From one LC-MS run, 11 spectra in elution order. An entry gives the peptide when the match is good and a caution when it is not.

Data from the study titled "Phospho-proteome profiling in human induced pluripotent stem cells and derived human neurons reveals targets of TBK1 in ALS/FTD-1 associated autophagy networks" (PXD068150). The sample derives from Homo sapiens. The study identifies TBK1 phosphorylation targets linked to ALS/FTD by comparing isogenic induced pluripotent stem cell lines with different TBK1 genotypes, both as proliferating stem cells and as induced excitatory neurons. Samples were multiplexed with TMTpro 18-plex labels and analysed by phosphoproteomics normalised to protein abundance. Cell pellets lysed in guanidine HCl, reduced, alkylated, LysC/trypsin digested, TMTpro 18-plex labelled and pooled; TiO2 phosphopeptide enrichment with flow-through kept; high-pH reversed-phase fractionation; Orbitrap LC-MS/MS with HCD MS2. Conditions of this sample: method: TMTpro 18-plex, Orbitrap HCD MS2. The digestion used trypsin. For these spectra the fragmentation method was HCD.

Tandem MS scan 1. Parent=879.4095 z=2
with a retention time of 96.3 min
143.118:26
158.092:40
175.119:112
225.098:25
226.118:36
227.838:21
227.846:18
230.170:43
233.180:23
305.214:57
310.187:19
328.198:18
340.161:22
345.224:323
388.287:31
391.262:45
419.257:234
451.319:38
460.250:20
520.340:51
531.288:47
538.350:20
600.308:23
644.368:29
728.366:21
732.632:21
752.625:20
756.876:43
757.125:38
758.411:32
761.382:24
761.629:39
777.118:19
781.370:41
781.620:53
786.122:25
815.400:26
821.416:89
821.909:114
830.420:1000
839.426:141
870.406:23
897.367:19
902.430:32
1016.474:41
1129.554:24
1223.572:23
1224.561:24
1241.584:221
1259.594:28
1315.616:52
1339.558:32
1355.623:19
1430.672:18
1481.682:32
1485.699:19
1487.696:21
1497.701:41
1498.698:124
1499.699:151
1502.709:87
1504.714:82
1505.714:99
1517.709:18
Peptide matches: {"(tmtpro)-NPQNSSQS(ph)ADGLR": "probable, 90%", "(tmtpro)-NPQNSS(ph)QSADGLR": "unlikely, 5%"}
The peaks do not settle the modification site.
Error: -1.2 ppm
Explained intensity: 58%
Species: Homo sapiens
Residues the ladder does not order: P2-Q3, S5-S8, G11-L12
Peak identities, assuming the first: 158.092 -> y1-NH3; 175.119 -> y1; 226.118 -> PQ internal; 305.214 -> cleaved tag; 328.198 -> y3-NH3; 340.161 -> PQN internal; 345.224 -> y3; 391.262 -> a1; 419.257 -> b1; 460.250 -> y4; 531.288 -> y5; 600.308 -> y6-H3PO4; 644.368 -> b3; 728.366 -> y7-H3PO4; 758.411 -> b4; 815.400 -> y8-H3PO4; 830.420 -> precursor-H3PO4++; 870.406 -> precursor-H2O++; 902.430 -> y9-H3PO4; 1016.474 -> y10-H3PO4; 1129.554 -> b8-H3PO4; 1241.584 -> y12-H3PO4; 1315.616 -> b10-H3PO4; 1339.558 -> y12

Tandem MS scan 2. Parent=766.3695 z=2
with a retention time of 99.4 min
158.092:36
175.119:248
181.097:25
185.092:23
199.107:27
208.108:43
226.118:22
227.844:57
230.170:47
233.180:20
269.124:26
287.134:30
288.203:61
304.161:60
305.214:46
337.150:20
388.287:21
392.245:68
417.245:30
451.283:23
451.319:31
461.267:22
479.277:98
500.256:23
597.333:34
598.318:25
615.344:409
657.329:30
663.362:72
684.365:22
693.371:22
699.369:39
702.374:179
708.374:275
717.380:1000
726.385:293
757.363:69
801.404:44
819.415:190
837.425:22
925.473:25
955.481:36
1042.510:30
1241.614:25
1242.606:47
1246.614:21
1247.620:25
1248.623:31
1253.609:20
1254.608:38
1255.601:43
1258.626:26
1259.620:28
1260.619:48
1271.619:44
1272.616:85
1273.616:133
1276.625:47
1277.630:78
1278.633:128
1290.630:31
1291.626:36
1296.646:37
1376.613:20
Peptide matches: {"(tmtpro)-SSPSSS(ph)PTLER": "possible, 55%", "(tmtpro)-SSPSS(ph)SPTLER": "possible, 40%"}
The peaks do not settle the modification site.
Species: Homo sapiens
Peak identities, assuming the first: 158.092 -> y1-NH3; 175.119 -> y1; 181.097 -> PT-H2O internal; 185.092 -> SP internal; 199.107 -> PT internal; 287.134 -> y2-NH3; 304.161 -> y2; 305.214 -> cleaved tag; 392.245 -> b1; 417.245 -> y3; 451.283 -> a2; 461.267 -> b2-H2O; 479.277 -> b2; 597.333 -> y5-H2O; 598.318 -> y5-NH3; 615.344 -> y5; 663.362 -> b4; 684.365 -> y6-H3PO4; 717.380 -> precursor-H3PO4++; 757.363 -> precursor-H2O++; 819.415 -> b6-H3PO4; 955.481 -> y9-H3PO4; 1042.510 -> y10-H3PO4

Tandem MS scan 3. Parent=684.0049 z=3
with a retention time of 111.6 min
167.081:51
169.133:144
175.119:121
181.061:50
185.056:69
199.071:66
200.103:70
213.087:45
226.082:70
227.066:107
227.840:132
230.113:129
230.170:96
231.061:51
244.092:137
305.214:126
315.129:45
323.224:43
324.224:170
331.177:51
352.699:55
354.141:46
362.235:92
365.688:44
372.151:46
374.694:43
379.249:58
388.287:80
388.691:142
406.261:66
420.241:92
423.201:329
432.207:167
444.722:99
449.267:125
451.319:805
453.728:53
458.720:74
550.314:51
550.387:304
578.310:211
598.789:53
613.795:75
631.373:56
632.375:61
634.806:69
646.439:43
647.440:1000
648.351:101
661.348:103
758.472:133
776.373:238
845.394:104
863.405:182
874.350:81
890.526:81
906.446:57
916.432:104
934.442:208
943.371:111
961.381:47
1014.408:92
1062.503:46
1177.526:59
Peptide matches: {"(tmtpro)-GSET(ph)DSAQDQPVK(tmtpro)": "confident, 99%"}
Error: +0.8 ppm
Explained intensity: 58%
Species: Homo sapiens
Residues the ladder does not order: T4-D5, A7-Q8, D9-Q10
Peak identities: 200.103 -> AQ internal; 244.092 -> QD internal; 305.214 -> cleaved tag; 315.129 -> AQD internal; 324.224 -> y3++; 362.235 -> b1; 372.151 -> QDQ internal; 449.267 -> b2; 451.319 -> y1; 550.314 -> a3; 550.387 -> y2; 578.310 -> b3; 647.440 -> y3; 661.348 -> b4-H3PO4; 758.472 -> y4-NH3; 776.373 -> b5-H3PO4; 863.405 -> b6-H3PO4; 874.350 -> b5; 890.526 -> y5; 934.442 -> b7-H3PO4; 943.371 -> b6-H2O; 961.381 -> b6; 1014.408 -> b7-H2O; 1062.503 -> b8-H3PO4; 1177.526 -> b9-H3PO4

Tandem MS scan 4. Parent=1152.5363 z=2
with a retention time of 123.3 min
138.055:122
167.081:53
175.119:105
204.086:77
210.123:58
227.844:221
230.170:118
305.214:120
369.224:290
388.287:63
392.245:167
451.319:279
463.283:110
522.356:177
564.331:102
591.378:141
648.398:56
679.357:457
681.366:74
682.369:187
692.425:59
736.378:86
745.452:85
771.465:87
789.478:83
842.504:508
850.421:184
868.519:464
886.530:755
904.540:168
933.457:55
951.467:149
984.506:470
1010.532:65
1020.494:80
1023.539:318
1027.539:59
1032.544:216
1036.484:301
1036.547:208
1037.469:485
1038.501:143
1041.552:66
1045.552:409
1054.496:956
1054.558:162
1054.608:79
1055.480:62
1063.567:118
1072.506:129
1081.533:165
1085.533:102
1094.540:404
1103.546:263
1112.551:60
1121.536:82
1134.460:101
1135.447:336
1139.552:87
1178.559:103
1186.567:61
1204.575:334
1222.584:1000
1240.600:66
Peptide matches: {"(tmtpro)-SATDGNTSTT(ph)PPTS(ph)AK(tmtpro)": "probable, 95%"}
Error: -0.0 ppm
Explained intensity: 38%
Species: Homo sapiens
Residues the ladder does not order: P11-S14
Peak identities: 305.214 -> cleaved tag; 392.245 -> b1; 451.319 -> y1; 463.283 -> b2; 522.356 -> y2; 564.331 -> b3; 591.378 -> y3-H3PO4; 679.357 -> b4; 692.425 -> y4-H3PO4; 736.378 -> b5; 789.478 -> y5-H3PO4; 850.421 -> b6; 886.530 -> y6-H3PO4; 933.457 -> b7-H2O; 951.467 -> b7; 984.506 -> y6; 1020.494 -> b8-H2O; 1038.501 -> b8; 1103.546 -> precursor-H3PO4++; 1121.536 -> b9-H2O; 1139.552 -> b9; 1222.584 -> b10-H3PO4

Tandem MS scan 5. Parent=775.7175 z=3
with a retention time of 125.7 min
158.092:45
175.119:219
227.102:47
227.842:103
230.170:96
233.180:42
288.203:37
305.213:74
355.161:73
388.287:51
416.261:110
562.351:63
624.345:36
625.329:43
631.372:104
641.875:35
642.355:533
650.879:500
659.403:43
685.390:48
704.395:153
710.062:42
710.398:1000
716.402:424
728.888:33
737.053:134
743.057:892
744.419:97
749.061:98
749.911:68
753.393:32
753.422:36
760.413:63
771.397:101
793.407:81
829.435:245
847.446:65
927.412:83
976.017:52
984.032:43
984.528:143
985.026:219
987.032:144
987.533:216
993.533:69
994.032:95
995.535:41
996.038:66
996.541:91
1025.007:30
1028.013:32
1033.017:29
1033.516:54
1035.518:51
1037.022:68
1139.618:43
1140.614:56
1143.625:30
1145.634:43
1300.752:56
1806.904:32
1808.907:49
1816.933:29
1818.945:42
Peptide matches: {"(ac)-SK(tmtpro)S(ph)ES(ph)PK(tmtpro)EPEQLR": "probable, 95%"}
Error: -0.2 ppm
Explained intensity: 44%
Residues the ladder does not order: S1-K2, S3-S5, P6-K7, P9-E10
Peak identities: 158.092 -> y1-NH3; 175.119 -> y1; 227.102 -> EP internal; 288.203 -> y2; 305.213 -> cleaved tag; 355.161 -> PEQ internal; 416.261 -> y3; 562.351 -> b2; 624.345 -> y5-H2O; 625.329 -> y5-NH3; 631.372 -> b3-H3PO4; 641.875 -> y8-H2O++; 642.355 -> y5; 650.879 -> y8++; 659.403 -> PK(tmtpro)E internal; 685.390 -> y9-H3PO4++; 728.888 -> b7-H3PO4++; 743.057 -> precursor-H3PO4+++; 749.911 -> y10-H3PO4++; 753.393 -> y6-H2O; 760.413 -> b4-H3PO4; 771.397 -> y6; 793.407 -> b8-H3PO4++; 927.412 -> b5-H3PO4; 1300.752 -> y8

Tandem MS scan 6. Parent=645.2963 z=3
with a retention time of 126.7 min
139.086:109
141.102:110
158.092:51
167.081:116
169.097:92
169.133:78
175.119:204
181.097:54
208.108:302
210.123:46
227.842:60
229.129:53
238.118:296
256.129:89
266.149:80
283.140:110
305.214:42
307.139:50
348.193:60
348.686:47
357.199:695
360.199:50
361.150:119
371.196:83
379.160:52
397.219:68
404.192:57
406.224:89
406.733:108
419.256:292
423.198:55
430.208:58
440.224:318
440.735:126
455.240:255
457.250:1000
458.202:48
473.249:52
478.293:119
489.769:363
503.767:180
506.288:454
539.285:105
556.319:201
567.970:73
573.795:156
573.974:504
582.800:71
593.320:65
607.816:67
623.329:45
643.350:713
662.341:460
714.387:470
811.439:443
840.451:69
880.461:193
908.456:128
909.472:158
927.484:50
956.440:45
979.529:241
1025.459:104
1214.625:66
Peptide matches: {"(tmtpro)-NSSS(ph)PVS(ph)PASVPGQR": "confident, 98%"}
Error: +0.1 ppm
Explained intensity: 58%
Species: Homo sapiens
Residues the ladder does not order: S4-V6, G13-Q14
Peak identities: 141.102 -> PA-CO internal; 158.092 -> y1-NH3; 169.097 -> PA internal; 175.119 -> y1; 229.129 -> y4++; 238.118 -> PAS-H2O internal; 256.129 -> PAS internal; 283.140 -> PGQ internal; 305.214 -> cleaved tag; 360.199 -> y3; 397.219 -> y8-H2O++; 406.224 -> y8++; 419.256 -> b1; 440.224 -> y4-NH3; 440.735 -> y9-H3PO4++; 457.250 -> y4; 478.293 -> a2; 506.288 -> b2; 556.319 -> y5; 593.320 -> b3; 643.350 -> y6; 662.341 -> b4-H3PO4; 714.387 -> y7; 811.439 -> y8; 880.461 -> y9-H3PO4; 956.440 -> b6; 979.529 -> y10-H3PO4; 1025.459 -> b7-H3PO4

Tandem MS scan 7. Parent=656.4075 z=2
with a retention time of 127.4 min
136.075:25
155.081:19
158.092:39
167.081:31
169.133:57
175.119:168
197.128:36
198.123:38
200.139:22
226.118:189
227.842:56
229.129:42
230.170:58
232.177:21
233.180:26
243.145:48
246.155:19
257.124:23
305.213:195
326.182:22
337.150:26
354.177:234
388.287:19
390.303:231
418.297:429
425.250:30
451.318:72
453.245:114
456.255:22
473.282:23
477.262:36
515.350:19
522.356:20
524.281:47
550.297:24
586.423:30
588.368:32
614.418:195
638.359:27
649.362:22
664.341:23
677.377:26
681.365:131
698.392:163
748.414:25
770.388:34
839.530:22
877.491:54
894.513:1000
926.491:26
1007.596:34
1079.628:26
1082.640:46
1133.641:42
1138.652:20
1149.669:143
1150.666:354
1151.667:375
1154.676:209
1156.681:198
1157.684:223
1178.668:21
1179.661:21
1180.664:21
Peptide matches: {"(tmtpro)-IPVPQQVAR": "confident, 99%"}
Error: +0.7 ppm
Explained intensity: 59%
Species: Homo sapiens
Residues the ladder does not order: P4-Q5, Q6-V7
Peak identities: 158.092 -> y1-NH3; 169.133 -> PV-CO internal; 175.119 -> y1; 197.128 -> PV internal; 198.123 -> PQ-CO internal; 226.118 -> PQ internal; 229.129 -> y2-NH3; 246.155 -> y2; 257.124 -> QQ internal; 305.213 -> cleaved tag; 354.177 -> PQQ internal; 390.303 -> a1; 418.297 -> b1; 453.245 -> VPQQ internal; 456.255 -> y4-NH3; 473.282 -> y4; 515.350 -> b2; 524.281 -> PQQVA internal; 550.297 -> PVPQQ internal; 586.423 -> a3; 614.418 -> b3; 649.362 -> PVPQQV internal; 681.365 -> y6-NH3; 698.392 -> y6; 839.530 -> b5; 877.491 -> y8-NH3; 894.513 -> y8

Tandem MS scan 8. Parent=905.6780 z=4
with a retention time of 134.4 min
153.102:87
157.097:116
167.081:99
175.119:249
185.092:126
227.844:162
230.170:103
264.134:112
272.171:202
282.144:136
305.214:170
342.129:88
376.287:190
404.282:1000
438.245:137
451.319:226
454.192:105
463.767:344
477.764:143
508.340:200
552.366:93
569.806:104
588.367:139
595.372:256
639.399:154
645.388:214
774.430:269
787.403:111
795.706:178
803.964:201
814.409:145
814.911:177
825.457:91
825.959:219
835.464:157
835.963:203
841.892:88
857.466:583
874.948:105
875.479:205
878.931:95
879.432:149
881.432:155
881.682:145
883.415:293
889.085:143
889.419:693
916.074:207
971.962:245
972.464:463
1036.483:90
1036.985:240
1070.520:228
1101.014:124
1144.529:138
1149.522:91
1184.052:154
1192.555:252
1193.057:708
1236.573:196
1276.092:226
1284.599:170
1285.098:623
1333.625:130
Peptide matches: {"(tmtpro)-VPSGETPPS(ph)PSQEGEEGSGLSRPGEAGLGGQER": "likely, 80%", "(tmtpro)-VPSGET(ph)PPSPSQEGEEGSGLSRPGEAGLGGQER": "unlikely, 5%"}
The peaks do not settle the modification site.
Species: Homo sapiens
Peak identities, assuming the first: 175.119 -> y1; 305.214 -> cleaved tag; 376.287 -> a1; 404.282 -> b1; 588.367 -> b3; 645.388 -> b4; 774.430 -> b5; 787.403 -> y8; 814.409 -> y17++; 814.911 -> y17++ M+1; 857.466 -> b6-H2O; 875.479 -> b6; 878.931 -> y18++; 879.432 -> y18++ M+1; 971.962 -> y20++; 972.464 -> y20++ M+1; 1036.483 -> y21++; 1070.520 -> y11; 1184.052 -> y24-NH3++; 1192.555 -> y24++; 1236.573 -> b9; 1333.625 -> b10

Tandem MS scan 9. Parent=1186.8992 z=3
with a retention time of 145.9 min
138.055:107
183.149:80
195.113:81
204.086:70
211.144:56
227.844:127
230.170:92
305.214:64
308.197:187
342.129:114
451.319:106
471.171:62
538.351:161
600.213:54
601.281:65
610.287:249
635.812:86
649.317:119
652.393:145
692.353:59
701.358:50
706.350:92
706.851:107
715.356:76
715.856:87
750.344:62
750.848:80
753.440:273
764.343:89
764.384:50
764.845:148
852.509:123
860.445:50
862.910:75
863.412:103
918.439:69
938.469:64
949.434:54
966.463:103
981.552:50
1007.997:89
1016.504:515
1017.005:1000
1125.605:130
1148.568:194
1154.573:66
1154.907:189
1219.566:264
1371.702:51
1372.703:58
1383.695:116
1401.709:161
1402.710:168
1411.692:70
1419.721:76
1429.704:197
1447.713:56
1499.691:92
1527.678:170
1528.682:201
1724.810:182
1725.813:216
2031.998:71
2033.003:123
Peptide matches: {"(tmtpro)-EREC(cam)SPSS(ph)PLPPLPEDEEGSEVTNSK(tmtpro)": "likely, 75%", "(tmtpro)-EREC(cam)SPS(ph)SPLPPLPEDEEGSEVTNSK(tmtpro)": "unlikely, 15%"}
The peaks do not settle the modification site.
Species: Homo sapiens
Peak identities, assuming the first: 305.214 -> cleaved tag; 308.197 -> PLP internal; 342.129 -> PED internal; 451.319 -> y1; 471.171 -> PEDE internal; 538.351 -> y2; 600.213 -> PEDEE internal; 610.287 -> b8-H3PO4++; 649.317 -> PPLPED internal; 652.393 -> y3; 692.353 -> y10++; 715.356 -> b10-H3PO4++; 715.856 -> b10-H3PO4++ M+1; 753.440 -> y4; 764.343 -> b10++; 764.845 -> b10++ M+1; 852.509 -> y5; 862.910 -> y13++; 863.412 -> y13++ M+1; 938.469 -> a5; 949.434 -> b5-NH3; 966.463 -> b5; 981.552 -> y6; 1007.997 -> y16-NH3++; 1016.504 -> y16++; 1017.005 -> y16++ M+1; 1125.605 -> y8; 1219.566 -> b8-H3PO4; 1383.695 -> y10; 1429.704 -> b10-H3PO4; 1499.691 -> a10; 1527.678 -> b10; 1528.682 -> b10 M+1; 1724.810 -> y13; 1725.813 -> y13 M+1; 2031.998 -> y16; 2033.003 -> y16 M+1

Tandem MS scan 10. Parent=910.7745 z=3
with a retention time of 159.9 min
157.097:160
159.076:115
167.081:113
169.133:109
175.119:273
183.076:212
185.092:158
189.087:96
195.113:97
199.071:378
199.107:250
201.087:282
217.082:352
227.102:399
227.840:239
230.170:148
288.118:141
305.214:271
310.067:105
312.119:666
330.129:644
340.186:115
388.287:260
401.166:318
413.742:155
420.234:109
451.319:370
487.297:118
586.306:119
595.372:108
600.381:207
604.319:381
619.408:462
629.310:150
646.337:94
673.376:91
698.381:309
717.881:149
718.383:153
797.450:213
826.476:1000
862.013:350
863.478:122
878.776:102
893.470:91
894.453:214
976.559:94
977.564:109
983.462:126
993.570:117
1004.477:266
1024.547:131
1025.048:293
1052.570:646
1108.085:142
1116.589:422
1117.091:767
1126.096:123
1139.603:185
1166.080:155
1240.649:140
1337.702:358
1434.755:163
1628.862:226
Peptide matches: {"(ac)-ASEAPSPPRS(ph)PPPPTSPEPELAQLR": "probable, 90%", "(ac)-ASEAPS(ph)PPRSPPPPTSPEPELAQLR": "unlikely, 10%"}
The peaks do not settle the modification site.
Error: -1.6 ppm
Explained intensity: 65%
Species: Homo sapiens
Residues the ladder does not order: A1-S2, P5-S10, P17-E18, P19-E20, A22-L24
Peak identities, assuming the first: 157.097 -> PS-CO internal; 167.081 -> PS-H2O internal; 175.119 -> y1; 183.076 -> b2-H2O; 185.092 -> PS internal; 189.087 -> TS internal; 195.113 -> PP internal; 199.071 -> SE-H2O internal; 199.107 -> PT internal; 201.087 -> b2; 217.082 -> SE internal; 227.102 -> PE internal; 288.118 -> SEA internal; 312.119 -> b3-H2O; 330.129 -> b3; 340.186 -> PEL internal; 401.166 -> b4; 413.742 -> y7++; 487.297 -> y4; 600.381 -> y5; 717.881 -> y13++; 718.383 -> y13++ M+1; 826.476 -> y7; 1004.477 -> b10-H3PO4; 1024.547 -> y19-H3PO4++; 1025.048 -> y19-H3PO4++ M+1; 1052.570 -> y9; 1116.589 -> y21-H3PO4++; 1117.091 -> y21-H3PO4++ M+1; 1139.603 -> y10; 1240.649 -> y11; 1337.702 -> y12; 1434.755 -> y13; 1628.862 -> y15

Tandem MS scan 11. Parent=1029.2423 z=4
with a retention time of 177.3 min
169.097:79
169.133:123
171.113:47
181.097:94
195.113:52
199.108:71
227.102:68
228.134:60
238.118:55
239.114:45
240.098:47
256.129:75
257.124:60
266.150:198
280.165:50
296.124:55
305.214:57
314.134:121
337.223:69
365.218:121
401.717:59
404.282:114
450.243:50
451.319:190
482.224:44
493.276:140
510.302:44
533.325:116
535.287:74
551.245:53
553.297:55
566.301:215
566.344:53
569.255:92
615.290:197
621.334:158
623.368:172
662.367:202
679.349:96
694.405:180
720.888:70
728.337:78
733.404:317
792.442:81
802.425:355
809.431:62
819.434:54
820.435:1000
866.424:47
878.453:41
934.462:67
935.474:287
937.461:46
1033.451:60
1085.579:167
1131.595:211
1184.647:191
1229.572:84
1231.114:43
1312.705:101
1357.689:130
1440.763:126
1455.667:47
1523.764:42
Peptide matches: {"(tmtpro)-VEEASPPAVQQPTDPAS(ph)PTVATTPEPVGS(ph)DAGDK(tmtpro)": "possible, 60%", "(tmtpro)-VEEASPPAVQQPTDPASPTVATT(ph)PEPVGS(ph)DAGDK(tmtpro)": "unlikely, 20%", "(tmtpro)-VEEASPPAVQQPTDPASPT(ph)VATTPEPVGS(ph)DAGDK(tmtpro)": "unlikely, 5%", "(tmtpro)-VEEASPPAVQQPT(ph)DPASPTVATTPEPVGS(ph)DAGDK(tmtpro)": "unlikely, 5%"}
The peaks do not settle the modification site.
Species: Homo sapiens
Peak identities, assuming the first: 169.097 -> PA internal; 171.113 -> AV internal; 181.097 -> PT-H2O internal; 195.113 -> PP internal; 199.108 -> PT internal; 227.102 -> PE internal; 228.134 -> VQ internal; 238.118 -> ASP-H2O internal; 256.129 -> ASP internal; 257.124 -> QQ internal; 266.150 -> PPA internal; 296.124 -> PTD-H2O internal; 305.214 -> cleaved tag; 314.134 -> PTD internal; 365.218 -> PPAV internal; 404.282 -> b1; 451.319 -> y1; 482.224 -> PTDPA internal; 493.276 -> PPAVQ internal; 533.325 -> b2; 566.301 -> y9-H3PO4++; 566.344 -> y2; 615.290 -> y9++; 621.334 -> PPAVQQ internal; 623.368 -> y3; 662.367 -> b3; 679.349 -> y11-H3PO4++; 694.405 -> y4; 728.337 -> y11++; 733.404 -> b4; 792.442 -> a5; 802.425 -> b5-H2O; 809.431 -> y5; 820.435 -> b5; 878.453 -> y6-H3PO4; 935.474 -> y7-H3PO4; 1033.451 -> y7; 1085.579 -> b8; 1131.595 -> y9-H3PO4; 1184.647 -> b9; 1229.572 -> y9; 1312.705 -> b10; 1357.689 -> y11-H3PO4; 1440.763 -> b11; 1455.667 -> y11